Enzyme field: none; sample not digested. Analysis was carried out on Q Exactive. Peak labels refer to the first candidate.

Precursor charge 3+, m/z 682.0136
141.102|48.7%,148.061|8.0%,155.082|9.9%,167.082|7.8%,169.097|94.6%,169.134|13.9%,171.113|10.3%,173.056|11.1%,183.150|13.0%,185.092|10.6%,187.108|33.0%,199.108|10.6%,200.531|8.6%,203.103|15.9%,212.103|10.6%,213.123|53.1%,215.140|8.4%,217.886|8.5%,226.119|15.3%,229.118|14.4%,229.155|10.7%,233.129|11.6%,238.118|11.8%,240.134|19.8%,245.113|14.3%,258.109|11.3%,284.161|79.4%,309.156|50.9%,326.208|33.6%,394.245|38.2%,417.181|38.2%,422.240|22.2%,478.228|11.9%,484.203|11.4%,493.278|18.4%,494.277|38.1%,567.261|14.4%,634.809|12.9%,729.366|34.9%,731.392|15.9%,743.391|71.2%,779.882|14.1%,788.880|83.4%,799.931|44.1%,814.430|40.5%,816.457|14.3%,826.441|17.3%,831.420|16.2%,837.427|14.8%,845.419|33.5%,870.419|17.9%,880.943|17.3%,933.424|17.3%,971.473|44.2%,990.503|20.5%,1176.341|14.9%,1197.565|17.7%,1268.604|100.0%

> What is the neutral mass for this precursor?
A neutral mass of 2043.019 Da follows from (m/z − 1.00728) × 3.

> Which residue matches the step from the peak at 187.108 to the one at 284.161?
The step is 97.053; proline (P) has residue mass 97.053 and matches it.

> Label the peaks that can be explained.
* 1268.604 = b11
* 169.097 = y2-18
* 788.880 = b14^2
* 284.161 = y3
* 309.156 = int PPN
* 971.473 = b8
* 845.419 = b15^2
* 187.108 = y2
* 422.240 = int PPNL
* 240.134 = int APA
* 493.278 = int PPNLA
* 870.419 = b7
* 1197.565 = b10
* 880.943 = b16^2
* 779.882 = b14-18^2
* 634.809 = b11^2
* 258.109 = b2

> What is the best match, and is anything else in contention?
1) EQRATFHTPEAPPNLAPAP, confident, 99%

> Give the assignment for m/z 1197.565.
Ion b10 is the peak at m/z 1197.565: the first 10 residues (EQRATFHTPE), charge 1+.

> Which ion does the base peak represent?
It is b11 at m/z 1268.604: the first 11 residues (EQRATFHTPEA), charge 1+.

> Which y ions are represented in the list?
y2 and y3.

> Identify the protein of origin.
G-protein-signaling modulator 3 (Gpsm3, Q3U1Z5, Mus musculus), residues 78 to 96; the same sequence is also encoded elsewhere (other genes: 1).